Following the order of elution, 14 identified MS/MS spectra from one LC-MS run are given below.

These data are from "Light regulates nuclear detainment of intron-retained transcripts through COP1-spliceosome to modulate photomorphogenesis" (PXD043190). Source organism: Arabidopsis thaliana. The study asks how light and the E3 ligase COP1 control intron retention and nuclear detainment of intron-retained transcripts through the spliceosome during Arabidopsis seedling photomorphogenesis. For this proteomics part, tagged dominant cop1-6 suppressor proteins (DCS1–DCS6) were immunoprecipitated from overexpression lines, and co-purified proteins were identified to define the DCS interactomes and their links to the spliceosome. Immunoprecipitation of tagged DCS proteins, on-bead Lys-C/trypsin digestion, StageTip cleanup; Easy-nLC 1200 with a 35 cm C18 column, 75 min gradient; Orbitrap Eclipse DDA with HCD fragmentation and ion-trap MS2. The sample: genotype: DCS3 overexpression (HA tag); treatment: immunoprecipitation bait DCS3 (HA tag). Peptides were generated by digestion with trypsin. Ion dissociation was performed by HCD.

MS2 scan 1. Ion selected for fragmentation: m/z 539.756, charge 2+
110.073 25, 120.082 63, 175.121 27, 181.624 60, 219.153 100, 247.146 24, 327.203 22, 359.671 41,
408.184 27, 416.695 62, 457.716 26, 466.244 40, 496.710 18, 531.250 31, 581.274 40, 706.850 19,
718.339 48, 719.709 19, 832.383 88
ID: FVNHDQYR
Match probability: 99%
Annotated peaks:
110.073 25 = Imm-H, 120.082 63 = Imm-F, 175.121 27 = y1+, 181.624 60 = ?, 219.153 100 = a2+, 247.146 24 = b2+, 327.203 22 = ?, 359.671 41 = y5++,
408.184 27 = y6-NH3++, 416.695 62 = y6++, 457.716 26 = y7-NH3++, 466.244 40 = y3+, 496.710 18 = ?, 531.250 31 = precursor-NH3++, 581.274 40 = y4+, 706.850 19 = ?,
718.339 48 = y5+, 719.709 19 = ?, 832.383 88 = y6+

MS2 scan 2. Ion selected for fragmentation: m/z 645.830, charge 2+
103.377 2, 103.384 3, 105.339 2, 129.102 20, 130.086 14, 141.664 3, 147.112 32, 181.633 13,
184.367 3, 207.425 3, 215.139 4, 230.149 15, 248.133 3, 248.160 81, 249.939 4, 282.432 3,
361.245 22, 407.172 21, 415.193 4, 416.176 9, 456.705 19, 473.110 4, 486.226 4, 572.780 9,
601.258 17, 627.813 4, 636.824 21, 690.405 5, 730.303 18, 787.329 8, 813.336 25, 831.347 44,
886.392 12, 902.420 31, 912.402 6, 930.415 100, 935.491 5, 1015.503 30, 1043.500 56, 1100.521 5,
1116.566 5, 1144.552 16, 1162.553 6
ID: REEADETVITK
Match probability: 99%
Annotated peaks:
103.377 2 = ?, 103.384 3 = ?, 105.339 2 = ?, 129.102 20 = y1-H2O+, 130.086 14 = y1-NH3+, 141.664 3 = ?, 147.112 32 = y1+, 181.633 13 = ?,
184.367 3 = ?, 207.425 3 = ?, 215.139 4 = int IT, 230.149 15 = y2-H2O+, 248.133 3 = ?, 248.160 81 = y2+, 249.939 4 = ?, 282.432 3 = ?,
361.245 22 = y3+, 407.172 21 = b7-H2O++, 415.193 4 = b3+, 416.176 9 = b7++, 456.705 19 = b8-H2O++, 473.110 4 = ?, 486.226 4 = b4+, 572.780 9 = b10++,
601.258 17 = b5+, 627.813 4 = ?, 636.824 21 = precursor-H2O++, 690.405 5 = y6+, 730.303 18 = b6+, 787.329 8 = ?, 813.336 25 = b7-H2O+, 831.347 44 = b7+,
886.392 12 = ?, 902.420 31 = a8+, 912.402 6 = b8-H2O+, 930.415 100 = b8+, 935.491 5 = ?, 1015.503 30 = a9+, 1043.500 56 = b9+, 1100.521 5 = ?,
1116.566 5 = ?, 1144.552 16 = b10+, 1162.553 6 = ?

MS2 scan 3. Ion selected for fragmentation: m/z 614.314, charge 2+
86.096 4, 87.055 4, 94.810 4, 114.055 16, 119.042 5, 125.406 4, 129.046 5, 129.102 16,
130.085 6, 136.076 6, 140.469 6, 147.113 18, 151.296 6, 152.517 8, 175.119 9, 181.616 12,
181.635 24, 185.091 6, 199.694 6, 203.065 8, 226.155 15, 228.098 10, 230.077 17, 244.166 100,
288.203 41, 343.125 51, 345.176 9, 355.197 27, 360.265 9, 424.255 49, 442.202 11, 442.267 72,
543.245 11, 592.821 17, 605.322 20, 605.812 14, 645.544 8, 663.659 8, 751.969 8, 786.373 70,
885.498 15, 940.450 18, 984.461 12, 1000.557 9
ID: (+42.01)-ANDVTKDPTPK
Match probability: 99%
Annotated peaks:
86.096 4 = ?, 87.055 4 = Imm-N, 94.810 4 = ?, 114.055 16 = b1+, 119.042 5 = ?, 125.406 4 = ?, 129.046 5 = ?, 129.102 16 = y1-H2O+,
130.085 6 = y1-NH3+, 136.076 6 = ?, 140.469 6 = ?, 147.113 18 = y1+, 151.296 6 = ?, 152.517 8 = ?, 175.119 9 = ?, 181.616 12 = ?,
181.635 24 = ?, 185.091 6 = ?, 199.694 6 = ?, 203.065 8 = ?, 226.155 15 = y2-H2O+, 228.098 10 = b2+, 230.077 17 = int ND, 244.166 100 = y2+,
288.203 41 = ?, 343.125 51 = b3+, 345.176 9 = int TKD, 355.197 27 = ?, 360.265 9 = ?, 424.255 49 = y4-H2O+, 442.202 11 = ?, 442.267 72 = y4+,
543.245 11 = b5+, 592.821 17 = ?, 605.322 20 = ?, 605.812 14 = ?, 645.544 8 = ?, 663.659 8 = ?, 751.969 8 = ?, 786.373 70 = b7+,
885.498 15 = y8+, 940.450 18 = ?, 984.461 12 = b9+, 1000.557 9 = ?

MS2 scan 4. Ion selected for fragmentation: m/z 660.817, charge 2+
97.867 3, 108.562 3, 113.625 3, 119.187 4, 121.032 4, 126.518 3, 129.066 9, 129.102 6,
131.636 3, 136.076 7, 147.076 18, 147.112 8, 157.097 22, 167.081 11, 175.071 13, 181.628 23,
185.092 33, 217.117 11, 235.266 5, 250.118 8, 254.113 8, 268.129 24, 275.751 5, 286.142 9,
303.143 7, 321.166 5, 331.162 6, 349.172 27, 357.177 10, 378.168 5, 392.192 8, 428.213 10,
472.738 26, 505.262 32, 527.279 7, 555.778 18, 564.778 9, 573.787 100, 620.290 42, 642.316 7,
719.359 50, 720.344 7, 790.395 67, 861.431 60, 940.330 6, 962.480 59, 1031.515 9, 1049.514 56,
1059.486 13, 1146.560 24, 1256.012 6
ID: SSPSTAAVDGVSDK
Match probability: 99%
Annotated peaks:
97.867 3 = ?, 108.562 3 = ?, 113.625 3 = ?, 119.187 4 = ?, 121.032 4 = ?, 126.518 3 = ?, 129.066 9 = ?, 129.102 6 = y1-H2O+,
131.636 3 = ?, 136.076 7 = ?, 147.076 18 = a2+, 147.112 8 = y1+, 157.097 22 = int GV, 167.081 11 = int SP-H2O, 175.071 13 = b2+, 181.628 23 = ?,
185.092 33 = int SP, 217.117 11 = ?, 235.266 5 = ?, 250.118 8 = ?, 254.113 8 = b3-H2O+, 268.129 24 = int PST-H2O, 275.751 5 = ?, 286.142 9 = int PST,
303.143 7 = ?, 321.166 5 = ?, 331.162 6 = y3-H2O+, 349.172 27 = y3+, 357.177 10 = int PSTA, 378.168 5 = ?, 392.192 8 = ?, 428.213 10 = int PSTAA,
472.738 26 = y10-H2O++, 505.262 32 = y5+, 527.279 7 = int PSTAAV, 555.778 18 = ?, 564.778 9 = y12-H2O++, 573.787 100 = y12++, 620.290 42 = y6+, 642.316 7 = ?,
719.359 50 = y7+, 720.344 7 = ?, 790.395 67 = y8+, 861.431 60 = y9+, 940.330 6 = ?, 962.480 59 = y10+, 1031.515 9 = ?, 1049.514 56 = y11+,
1059.486 13 = ?, 1146.560 24 = y12+, 1256.012 6 = ?

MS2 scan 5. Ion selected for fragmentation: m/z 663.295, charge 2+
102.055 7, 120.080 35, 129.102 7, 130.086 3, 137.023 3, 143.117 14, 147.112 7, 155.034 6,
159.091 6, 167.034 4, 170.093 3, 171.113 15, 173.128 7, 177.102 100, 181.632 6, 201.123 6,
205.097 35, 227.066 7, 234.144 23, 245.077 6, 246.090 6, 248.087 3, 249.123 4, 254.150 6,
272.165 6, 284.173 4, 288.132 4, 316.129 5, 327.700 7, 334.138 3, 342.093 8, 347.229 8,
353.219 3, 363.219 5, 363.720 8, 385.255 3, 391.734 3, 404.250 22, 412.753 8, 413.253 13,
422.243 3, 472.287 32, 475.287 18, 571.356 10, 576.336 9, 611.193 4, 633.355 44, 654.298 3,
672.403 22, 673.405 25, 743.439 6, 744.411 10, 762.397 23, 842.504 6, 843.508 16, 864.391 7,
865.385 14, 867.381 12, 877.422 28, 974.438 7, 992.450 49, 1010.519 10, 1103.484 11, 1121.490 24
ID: GFEDDEGTAGLSK
Match probability: 99%
Annotated peaks:
102.055 7 = Imm-E, 120.080 35 = Imm-F, 129.102 7 = y1-H2O+, 130.086 3 = y1-NH3+, 137.023 3 = ?, 143.117 14 = int GL-CO, 147.112 7 = y1+, 155.034 6 = ?,
159.091 6 = ?, 167.034 4 = ?, 170.093 3 = ?, 171.113 15 = int GL, 173.128 7 = int LS-CO, 177.102 100 = a2+, 181.632 6 = ?, 201.123 6 = int LS,
205.097 35 = b2+, 227.066 7 = int ED-H2O, 234.144 23 = y2+, 245.077 6 = int ED, 246.090 6 = ?, 248.087 3 = ?, 249.123 4 = ?, 254.150 6 = ?,
272.165 6 = ?, 284.173 4 = ?, 288.132 4 = ?, 316.129 5 = b3-H2O+, 327.700 7 = ?, 334.138 3 = b3+, 342.093 8 = ?, 347.229 8 = y3+,
353.219 3 = ?, 363.219 5 = ?, 363.720 8 = ?, 385.255 3 = ?, 391.734 3 = ?, 404.250 22 = y4+, 412.753 8 = ?, 413.253 13 = ?,
422.243 3 = ?, 472.287 32 = ?, 475.287 18 = y5+, 571.356 10 = ?, 576.336 9 = y6+, 611.193 4 = ?, 633.355 44 = y7+, 654.298 3 = ?,
672.403 22 = ?, 673.405 25 = ?, 743.439 6 = ?, 744.411 10 = ?, 762.397 23 = y8+, 842.504 6 = ?, 843.508 16 = ?, 864.391 7 = ?,
865.385 14 = ?, 867.381 12 = ?, 877.422 28 = y9+, 974.438 7 = y10-H2O+, 992.450 49 = y10+, 1010.519 10 = ?, 1103.484 11 = y11-H2O+, 1121.490 24 = y11+

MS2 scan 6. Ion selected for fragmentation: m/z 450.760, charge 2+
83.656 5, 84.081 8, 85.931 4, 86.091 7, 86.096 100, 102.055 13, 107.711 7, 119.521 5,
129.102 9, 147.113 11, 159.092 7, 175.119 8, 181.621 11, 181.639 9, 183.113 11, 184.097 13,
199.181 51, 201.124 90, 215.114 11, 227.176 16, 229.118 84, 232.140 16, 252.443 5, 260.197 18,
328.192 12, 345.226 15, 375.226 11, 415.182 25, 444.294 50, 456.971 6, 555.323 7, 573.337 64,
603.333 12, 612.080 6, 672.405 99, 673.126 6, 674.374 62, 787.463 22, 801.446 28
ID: VEVEVIGR
Match probability: 99%
Annotated peaks:
83.656 5 = ?, 84.081 8 = ?, 85.931 4 = ?, 86.091 7 = ?, 86.096 100 = Imm-L/I, 102.055 13 = Imm-E, 107.711 7 = ?, 119.521 5 = ?,
129.102 9 = ?, 147.113 11 = ?, 159.092 7 = ?, 175.119 8 = y1+, 181.621 11 = ?, 181.639 9 = ?, 183.113 11 = ?, 184.097 13 = ?,
199.181 51 = ?, 201.124 90 = a2+, 215.114 11 = y2-NH3+, 227.176 16 = ?, 229.118 84 = b2+, 232.140 16 = y2+, 252.443 5 = ?, 260.197 18 = ?,
328.192 12 = ?, 345.226 15 = y3+, 375.226 11 = ?, 415.182 25 = ?, 444.294 50 = y4+, 456.971 6 = ?, 555.323 7 = y5-H2O+, 573.337 64 = y5+,
603.333 12 = ?, 612.080 6 = ?, 672.405 99 = y6+, 673.126 6 = ?, 674.374 62 = ?, 787.463 22 = ?, 801.446 28 = y7+

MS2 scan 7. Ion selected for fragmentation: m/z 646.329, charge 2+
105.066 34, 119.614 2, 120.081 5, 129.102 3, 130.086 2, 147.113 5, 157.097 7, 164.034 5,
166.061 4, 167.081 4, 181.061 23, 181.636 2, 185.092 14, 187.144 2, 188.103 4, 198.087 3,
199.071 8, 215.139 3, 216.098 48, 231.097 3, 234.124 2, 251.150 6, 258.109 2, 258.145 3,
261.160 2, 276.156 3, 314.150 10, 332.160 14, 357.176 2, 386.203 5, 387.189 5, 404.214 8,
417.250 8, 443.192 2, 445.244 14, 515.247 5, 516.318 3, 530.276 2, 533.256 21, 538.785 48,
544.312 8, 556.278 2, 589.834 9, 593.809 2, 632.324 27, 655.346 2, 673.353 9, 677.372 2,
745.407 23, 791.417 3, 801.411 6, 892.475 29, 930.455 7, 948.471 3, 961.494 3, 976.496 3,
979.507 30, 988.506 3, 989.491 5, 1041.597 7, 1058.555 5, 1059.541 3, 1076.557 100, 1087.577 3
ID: SQPSFLVEQEK
Match probability: 99%
Annotated peaks:
105.066 34 = ?, 119.614 2 = ?, 120.081 5 = Imm-F, 129.102 3 = y1-H2O+, 130.086 2 = y1-NH3+, 147.113 5 = y1+, 157.097 7 = int PS-CO, 164.034 5 = ?,
166.061 4 = ?, 167.081 4 = int PS-H2O, 181.061 23 = ?, 181.636 2 = ?, 185.092 14 = int PS, 187.144 2 = ?, 188.103 4 = a2+, 198.087 3 = b2-H2O+,
199.071 8 = b2-NH3+, 215.139 3 = ?, 216.098 48 = b2+, 231.097 3 = ?, 234.124 2 = ?, 251.150 6 = ?, 258.109 2 = int EQ, 258.145 3 = y2-H2O+,
261.160 2 = int FL, 276.156 3 = y2+, 314.150 10 = int PSF-H2O, 332.160 14 = int PSF, 357.176 2 = int VEQ, 386.203 5 = y3-H2O+, 387.189 5 = y3-NH3+, 404.214 8 = y3+,
417.250 8 = ?, 443.192 2 = ?, 445.244 14 = int PSFL, 515.247 5 = y4-H2O+, 516.318 3 = ?, 530.276 2 = y9-NH3++, 533.256 21 = y4+, 538.785 48 = y9++,
544.312 8 = int PSFLV, 556.278 2 = ?, 589.834 9 = ?, 593.809 2 = y10-H2O++, 632.324 27 = y5+, 655.346 2 = ?, 673.353 9 = int PSFLVE, 677.372 2 = ?,
745.407 23 = y6+, 791.417 3 = ?, 801.411 6 = ?, 892.475 29 = y7+, 930.455 7 = ?, 948.471 3 = ?, 961.494 3 = y8-H2O+, 976.496 3 = ?,
979.507 30 = y8+, 988.506 3 = ?, 989.491 5 = ?, 1041.597 7 = ?, 1058.555 5 = y9-H2O+, 1059.541 3 = y9-NH3+, 1076.557 100 = y9+, 1087.577 3 = ?

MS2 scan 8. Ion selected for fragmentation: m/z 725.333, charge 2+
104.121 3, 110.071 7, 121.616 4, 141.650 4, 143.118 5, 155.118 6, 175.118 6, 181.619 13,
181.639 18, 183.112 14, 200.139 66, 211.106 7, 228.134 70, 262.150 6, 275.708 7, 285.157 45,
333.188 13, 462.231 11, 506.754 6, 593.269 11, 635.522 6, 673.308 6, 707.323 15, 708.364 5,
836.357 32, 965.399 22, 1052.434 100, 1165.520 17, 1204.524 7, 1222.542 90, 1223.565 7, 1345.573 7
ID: NLGLSEENMEASR
Match probability: 99%
Annotated peaks:
104.121 3 = ?, 110.071 7 = ?, 121.616 4 = ?, 141.650 4 = ?, 143.118 5 = ?, 155.118 6 = ?, 175.118 6 = y1+, 181.619 13 = ?,
181.639 18 = ?, 183.112 14 = ?, 200.139 66 = a2+, 211.106 7 = b2-NH3+, 228.134 70 = b2+, 262.150 6 = y2+, 275.708 7 = ?, 285.157 45 = b3+,
333.188 13 = y3+, 462.231 11 = y4+, 506.754 6 = ?, 593.269 11 = y5+, 635.522 6 = ?, 673.308 6 = ?, 707.323 15 = y6+, 708.364 5 = ?,
836.357 32 = y7+, 965.399 22 = y8+, 1052.434 100 = y9+, 1165.520 17 = y10+, 1204.524 7 = y11-H2O+, 1222.542 90 = y11+, 1223.565 7 = ?, 1345.573 7 = ?

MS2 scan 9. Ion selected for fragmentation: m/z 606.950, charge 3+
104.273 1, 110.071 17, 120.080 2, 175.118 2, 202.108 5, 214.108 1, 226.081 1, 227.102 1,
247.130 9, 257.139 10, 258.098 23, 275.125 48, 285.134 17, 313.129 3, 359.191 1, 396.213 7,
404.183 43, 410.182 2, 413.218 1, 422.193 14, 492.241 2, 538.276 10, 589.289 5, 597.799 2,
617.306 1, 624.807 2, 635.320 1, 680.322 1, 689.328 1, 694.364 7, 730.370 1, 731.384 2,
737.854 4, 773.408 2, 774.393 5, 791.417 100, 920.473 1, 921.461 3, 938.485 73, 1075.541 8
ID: ENTPEFEELEKNPDK
Match probability: 90%
Annotated peaks:
104.273 1 = ?, 110.071 17 = ?, 120.080 2 = Imm-F, 175.118 2 = ?, 202.108 5 = ?, 214.108 1 = ?, 226.081 1 = b2-H2O+, 227.102 1 = ?,
247.130 9 = ?, 257.139 10 = ?, 258.098 23 = ?, 275.125 48 = ?, 285.134 17 = ?, 313.129 3 = ?, 359.191 1 = y3+, 396.213 7 = ?,
404.183 43 = ?, 410.182 2 = ?, 413.218 1 = ?, 422.193 14 = ?, 492.241 2 = y12+++, 538.276 10 = ?, 589.289 5 = ?, 597.799 2 = ?,
617.306 1 = ?, 624.807 2 = y10++, 635.320 1 = ?, 680.322 1 = y11-H2O++, 689.328 1 = y11++, 694.364 7 = ?, 730.370 1 = y6+, 731.384 2 = ?,
737.854 4 = y12++, 773.408 2 = ?, 774.393 5 = ?, 791.417 100 = ?, 920.473 1 = ?, 921.461 3 = ?, 938.485 73 = ?, 1075.541 8 = ?

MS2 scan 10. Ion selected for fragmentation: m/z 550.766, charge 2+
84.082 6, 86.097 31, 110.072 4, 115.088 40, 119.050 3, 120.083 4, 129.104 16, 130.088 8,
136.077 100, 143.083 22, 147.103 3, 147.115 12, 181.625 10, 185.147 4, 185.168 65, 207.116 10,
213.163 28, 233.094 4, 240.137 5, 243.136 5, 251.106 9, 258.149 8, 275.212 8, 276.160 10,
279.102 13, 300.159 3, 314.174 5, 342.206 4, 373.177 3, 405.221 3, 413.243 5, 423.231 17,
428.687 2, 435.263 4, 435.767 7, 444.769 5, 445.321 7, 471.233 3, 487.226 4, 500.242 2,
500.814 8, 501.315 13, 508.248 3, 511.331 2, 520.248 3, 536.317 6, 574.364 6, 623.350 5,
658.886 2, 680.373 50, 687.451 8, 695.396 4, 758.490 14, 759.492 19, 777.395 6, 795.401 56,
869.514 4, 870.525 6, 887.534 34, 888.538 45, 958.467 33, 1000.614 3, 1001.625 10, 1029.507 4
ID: AAYDGSLFEK
Match probability: 99%
Annotated peaks:
84.082 6 = Imm-K-NH3, 86.097 31 = Imm-L/I, 110.072 4 = ?, 115.088 40 = a2+, 119.050 3 = ?, 120.083 4 = Imm-F, 129.104 16 = y1-H2O+, 130.088 8 = y1-NH3+,
136.077 100 = Imm-Y, 143.083 22 = b2+, 147.103 3 = ?, 147.115 12 = y1+, 181.625 10 = ?, 185.147 4 = ?, 185.168 65 = ?, 207.116 10 = ?,
213.163 28 = ?, 233.094 4 = ?, 240.137 5 = ?, 243.136 5 = ?, 251.106 9 = int YD-CO, 258.149 8 = y2-H2O+, 275.212 8 = ?, 276.160 10 = y2+,
279.102 13 = int YD, 300.159 3 = ?, 314.174 5 = ?, 342.206 4 = ?, 373.177 3 = int DGSL, 405.221 3 = y3-H2O+, 413.243 5 = ?, 423.231 17 = y3+,
428.687 2 = ?, 435.263 4 = ?, 435.767 7 = ?, 444.769 5 = ?, 445.321 7 = ?, 471.233 3 = ?, 487.226 4 = ?, 500.242 2 = ?,
500.814 8 = ?, 501.315 13 = ?, 508.248 3 = ?, 511.331 2 = ?, 520.248 3 = ?, 536.317 6 = y4+, 574.364 6 = ?, 623.350 5 = y5+,
658.886 2 = ?, 680.373 50 = y6+, 687.451 8 = ?, 695.396 4 = ?, 758.490 14 = ?, 759.492 19 = ?, 777.395 6 = y7-H2O+, 795.401 56 = y7+,
869.514 4 = ?, 870.525 6 = ?, 887.534 34 = ?, 888.538 45 = ?, 958.467 33 = y8+, 1000.614 3 = ?, 1001.625 10 = ?, 1029.507 4 = y9+
Likely co-fragmented peptide: VLEALEGLKK [z=2] - b2+ 213.16, y2+ 275.21, b3+ 342.21, b4+ 413.24, y4+ 445.32, y5+ 574.36, y6+ 687.45, y7+ 758.49, y8+ 887.53, y9+ 1000.61

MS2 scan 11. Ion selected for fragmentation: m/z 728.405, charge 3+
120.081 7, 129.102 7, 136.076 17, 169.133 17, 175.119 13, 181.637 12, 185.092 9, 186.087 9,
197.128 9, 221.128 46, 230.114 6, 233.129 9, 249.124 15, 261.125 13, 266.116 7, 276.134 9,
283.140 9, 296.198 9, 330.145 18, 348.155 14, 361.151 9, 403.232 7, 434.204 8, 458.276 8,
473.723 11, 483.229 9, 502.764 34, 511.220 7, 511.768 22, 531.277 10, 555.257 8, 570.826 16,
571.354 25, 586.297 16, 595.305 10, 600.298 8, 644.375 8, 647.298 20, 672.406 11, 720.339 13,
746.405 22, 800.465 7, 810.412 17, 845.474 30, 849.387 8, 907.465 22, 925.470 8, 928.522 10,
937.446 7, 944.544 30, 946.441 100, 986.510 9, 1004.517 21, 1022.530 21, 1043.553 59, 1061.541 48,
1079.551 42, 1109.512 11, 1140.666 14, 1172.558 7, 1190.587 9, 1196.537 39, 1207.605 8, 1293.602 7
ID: RTTVITQGADPVVVAEDGKVK
Match probability: 90%
Annotated peaks:
120.081 7 = ?, 129.102 7 = y1-H2O+, 136.076 17 = ?, 169.133 17 = ?, 175.119 13 = ?, 181.637 12 = ?, 185.092 9 = ?, 186.087 9 = ?,
197.128 9 = ?, 221.128 46 = b4-NH3++, 230.114 6 = ?, 233.129 9 = ?, 249.124 15 = ?, 261.125 13 = ?, 266.116 7 = ?, 276.134 9 = ?,
283.140 9 = ?, 296.198 9 = int PVV, 330.145 18 = ?, 348.155 14 = ?, 361.151 9 = ?, 403.232 7 = ?, 434.204 8 = ?, 458.276 8 = b4+,
473.723 11 = ?, 483.229 9 = ?, 502.764 34 = ?, 511.220 7 = ?, 511.768 22 = ?, 531.277 10 = ?, 555.257 8 = ?, 570.826 16 = ?,
571.354 25 = b5+, 586.297 16 = ?, 595.305 10 = ?, 600.298 8 = ?, 644.375 8 = ?, 647.298 20 = ?, 672.406 11 = b6+, 720.339 13 = ?,
746.405 22 = y7+, 800.465 7 = b7+, 810.412 17 = ?, 845.474 30 = y8+, 849.387 8 = ?, 907.465 22 = ?, 925.470 8 = ?, 928.522 10 = b9+,
937.446 7 = ?, 944.544 30 = y9+, 946.441 100 = ?, 986.510 9 = ?, 1004.517 21 = ?, 1022.530 21 = ?, 1043.553 59 = b10+, 1061.541 48 = ?,
1079.551 42 = ?, 1109.512 11 = ?, 1140.666 14 = y11+, 1172.558 7 = ?, 1190.587 9 = ?, 1196.537 39 = ?, 1207.605 8 = ?, 1293.602 7 = ?

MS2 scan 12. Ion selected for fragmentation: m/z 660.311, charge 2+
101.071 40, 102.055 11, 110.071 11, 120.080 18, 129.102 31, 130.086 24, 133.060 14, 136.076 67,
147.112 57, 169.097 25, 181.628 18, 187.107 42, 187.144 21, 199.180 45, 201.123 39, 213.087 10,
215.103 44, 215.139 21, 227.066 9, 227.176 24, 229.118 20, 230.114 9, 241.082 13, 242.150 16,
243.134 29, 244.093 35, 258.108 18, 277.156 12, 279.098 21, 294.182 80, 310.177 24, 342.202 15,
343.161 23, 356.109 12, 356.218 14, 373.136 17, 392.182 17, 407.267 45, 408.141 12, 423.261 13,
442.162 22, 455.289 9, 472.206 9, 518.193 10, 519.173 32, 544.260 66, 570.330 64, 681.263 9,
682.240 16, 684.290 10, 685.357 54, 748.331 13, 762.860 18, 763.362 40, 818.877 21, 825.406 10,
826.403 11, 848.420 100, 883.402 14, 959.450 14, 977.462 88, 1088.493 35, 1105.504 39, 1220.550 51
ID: VDQEYDYLFK
Match probability: 99%
Annotated peaks:
101.071 40 = Imm-Q, 102.055 11 = Imm-E, 110.071 11 = ?, 120.080 18 = Imm-F, 129.102 31 = y1-H2O+, 130.086 24 = y1-NH3+, 133.060 14 = ?, 136.076 67 = Imm-Y,
147.112 57 = y1+, 169.097 25 = ?, 181.628 18 = ?, 187.107 42 = a2+, 187.144 21 = ?, 199.180 45 = ?, 201.123 39 = ?, 213.087 10 = ?,
215.103 44 = b2+, 215.139 21 = ?, 227.066 9 = ?, 227.176 24 = ?, 229.118 20 = ?, 230.114 9 = int QE-CO, 241.082 13 = ?, 242.150 16 = ?,
243.134 29 = ?, 244.093 35 = int DQ, 258.108 18 = int QE, 277.156 12 = y2-NH3+, 279.098 21 = int YD, 294.182 80 = y2+, 310.177 24 = ?, 342.202 15 = ?,
343.161 23 = b3+, 356.109 12 = ?, 356.218 14 = ?, 373.136 17 = int DQE, 392.182 17 = int DYL, 407.267 45 = y3+, 408.141 12 = int EYD, 423.261 13 = ?,
442.162 22 = int YDY, 455.289 9 = ?, 472.206 9 = b4+, 518.193 10 = ?, 519.173 32 = ?, 544.260 66 = y8-H2O++, 570.330 64 = y4+, 681.263 9 = ?,
682.240 16 = ?, 684.290 10 = ?, 685.357 54 = y5+, 748.331 13 = ?, 762.860 18 = ?, 763.362 40 = ?, 818.877 21 = ?, 825.406 10 = ?,
826.403 11 = ?, 848.420 100 = y6+, 883.402 14 = ?, 959.450 14 = y7-H2O+, 977.462 88 = y7+, 1088.493 35 = y8-NH3+, 1105.504 39 = ?, 1220.550 51 = y9+

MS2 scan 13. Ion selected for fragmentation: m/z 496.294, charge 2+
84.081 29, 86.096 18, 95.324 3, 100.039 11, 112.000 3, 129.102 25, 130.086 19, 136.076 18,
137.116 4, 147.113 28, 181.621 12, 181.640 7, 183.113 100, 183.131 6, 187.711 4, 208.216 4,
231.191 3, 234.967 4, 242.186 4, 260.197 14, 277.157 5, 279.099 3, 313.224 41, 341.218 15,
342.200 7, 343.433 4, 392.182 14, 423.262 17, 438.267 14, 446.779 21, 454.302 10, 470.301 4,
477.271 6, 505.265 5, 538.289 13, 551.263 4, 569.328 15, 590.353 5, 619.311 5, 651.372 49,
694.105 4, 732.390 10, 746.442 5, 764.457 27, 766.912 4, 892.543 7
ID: VQLLDYIK
Match probability: 99%
Annotated peaks:
84.081 29 = Imm-K-NH3, 86.096 18 = Imm-L/I, 95.324 3 = ?, 100.039 11 = ?, 112.000 3 = ?, 129.102 25 = y1-H2O+, 130.086 19 = y1-NH3+, 136.076 18 = Imm-Y,
137.116 4 = ?, 147.113 28 = y1+, 181.621 12 = ?, 181.640 7 = ?, 183.113 100 = ?, 183.131 6 = ?, 187.711 4 = ?, 208.216 4 = ?,
231.191 3 = ?, 234.967 4 = ?, 242.186 4 = y2-H2O+, 260.197 14 = y2+, 277.157 5 = int YI, 279.099 3 = int DY, 313.224 41 = a3+, 341.218 15 = b3+,
342.200 7 = int LLD, 343.433 4 = ?, 392.182 14 = int LDY, 423.262 17 = y3+, 438.267 14 = ?, 446.779 21 = ?, 454.302 10 = b4+, 470.301 4 = ?,
477.271 6 = ?, 505.265 5 = int LLDY, 538.289 13 = y4+, 551.263 4 = ?, 569.328 15 = b5+, 590.353 5 = ?, 619.311 5 = ?, 651.372 49 = y5+,
694.105 4 = ?, 732.390 10 = b6+, 746.442 5 = y6-H2O+, 764.457 27 = y6+, 766.912 4 = ?, 892.543 7 = ?

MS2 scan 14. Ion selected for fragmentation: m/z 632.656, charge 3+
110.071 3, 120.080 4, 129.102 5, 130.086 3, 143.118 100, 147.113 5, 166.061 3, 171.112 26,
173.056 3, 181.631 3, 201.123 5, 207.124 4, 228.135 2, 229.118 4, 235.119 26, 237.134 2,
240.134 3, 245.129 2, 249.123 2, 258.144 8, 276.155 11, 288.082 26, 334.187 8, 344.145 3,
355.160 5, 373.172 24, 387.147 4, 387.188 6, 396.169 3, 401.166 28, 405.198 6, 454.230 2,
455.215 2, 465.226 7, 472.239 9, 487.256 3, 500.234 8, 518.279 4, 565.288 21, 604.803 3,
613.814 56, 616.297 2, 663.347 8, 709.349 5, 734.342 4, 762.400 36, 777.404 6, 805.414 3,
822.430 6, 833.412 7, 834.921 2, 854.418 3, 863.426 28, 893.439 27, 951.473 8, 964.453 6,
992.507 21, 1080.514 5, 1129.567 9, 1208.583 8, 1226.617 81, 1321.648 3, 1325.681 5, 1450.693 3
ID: AVGDDIVPHVMPFIEEK
Match probability: 99%
Annotated peaks:
110.071 3 = Imm-H, 120.080 4 = Imm-F, 129.102 5 = y1-H2O+, 130.086 3 = y1-NH3+, 143.118 100 = a2+, 147.113 5 = y1+, 166.061 3 = ?, 171.112 26 = b2+,
173.056 3 = int GD, 181.631 3 = ?, 201.123 5 = int DI-CO, 207.124 4 = int PH-CO, 228.135 2 = b3+, 229.118 4 = int DI, 235.119 26 = int PH, 237.134 2 = int HV,
240.134 3 = ?, 245.129 2 = int PF, 249.123 2 = ?, 258.144 8 = y2-H2O+, 276.155 11 = y2+, 288.082 26 = int GDD, 334.187 8 = int VPH, 344.145 3 = int DDI,
355.160 5 = ?, 373.172 24 = ?, 387.147 4 = int VGDD, 387.188 6 = y3-H2O+, 396.169 3 = ?, 401.166 28 = int GDDI, 405.198 6 = y3+, 454.230 2 = ?,
455.215 2 = ?, 465.226 7 = int PHVM, 472.239 9 = ?, 487.256 3 = int PFIE, 500.234 8 = ?, 518.279 4 = y4+, 565.288 21 = y9++, 604.803 3 = y10-H2O++,
613.814 56 = y10++, 616.297 2 = int PFIEE, 663.347 8 = y11++, 709.349 5 = int PHVMPF, 734.342 4 = ?, 762.400 36 = y6+, 777.404 6 = y13++, 805.414 3 = ?,
822.430 6 = ?, 833.412 7 = ?, 834.921 2 = y14++, 854.418 3 = y15-H2O++, 863.426 28 = y15++, 893.439 27 = y7+, 951.473 8 = ?, 964.453 6 = ?,
992.507 21 = y8+, 1080.514 5 = ?, 1129.567 9 = y9+, 1208.583 8 = ?, 1226.617 81 = y10+, 1321.648 3 = ?, 1325.681 5 = y11+, 1450.693 3 = ?